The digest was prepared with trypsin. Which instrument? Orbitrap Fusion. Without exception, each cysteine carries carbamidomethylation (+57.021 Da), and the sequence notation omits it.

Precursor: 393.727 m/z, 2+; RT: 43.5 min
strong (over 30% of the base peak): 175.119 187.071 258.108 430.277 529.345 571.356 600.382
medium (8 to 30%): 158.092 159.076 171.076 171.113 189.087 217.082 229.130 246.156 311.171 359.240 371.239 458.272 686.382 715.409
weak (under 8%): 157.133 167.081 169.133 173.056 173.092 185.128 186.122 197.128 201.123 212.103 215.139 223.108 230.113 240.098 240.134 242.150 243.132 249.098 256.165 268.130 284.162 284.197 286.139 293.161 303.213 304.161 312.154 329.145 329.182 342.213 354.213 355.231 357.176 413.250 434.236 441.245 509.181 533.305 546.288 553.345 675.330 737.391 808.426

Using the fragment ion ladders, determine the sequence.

The precursor is at m/z 393.727, its charge is 2+, and its neutral mass is 785.439 Da.

y-ion series, C-terminus onward, starting at 19.018 (water plus a proton):
y1 175.119: +156.101 = R
y2 246.156: +71.037 = A
y3 359.240: +113.084 = L/I
y4 430.277: +71.037 = A
y5 529.345: +99.068 = V
y6 600.382: +71.037 = A
y7 715.409: +115.027 = D
Interval from the last y ion to the full peptide (MH+): 71.04 = A

b series, reading in from the N-terminus, initial value a proton (1.007):
b? 187.071: +186.064 = a gap consistent with W, or A + D, or E + G
b? 258.108: +71.037 = A
b? 357.176: +99.068 = V

For the matched peptide, ADAVALAR, the calculated mass is 785.440 Da. Caveat: nothing in these steps tells L from I.

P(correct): 90%
Close rivals: ADAVAIAR (confidence 10%)
Fragment matches for the first candidate: AL-CO internal at 157.133, y1-NH3 at 158.092, a2 at 159.076, AV internal at 171.113, y1 at 175.119, AL internal at 185.128, b2 at 187.071, y2-NH3 at 229.130, a3 at 230.113, b3-H2O at 240.098, AVA internal at 242.150, y2 at 246.156, ALA internal at 256.165, b3 at 258.108, VAL internal at 284.197, DAV internal at 286.139, a4 at 329.182, y3-NH3 at 342.213, AVAL internal at 355.231, b4 at 357.176, y3 at 359.240, y4-NH3 at 413.250, y4 at 430.277, y5 at 529.345, y6 at 600.382, y7 at 715.409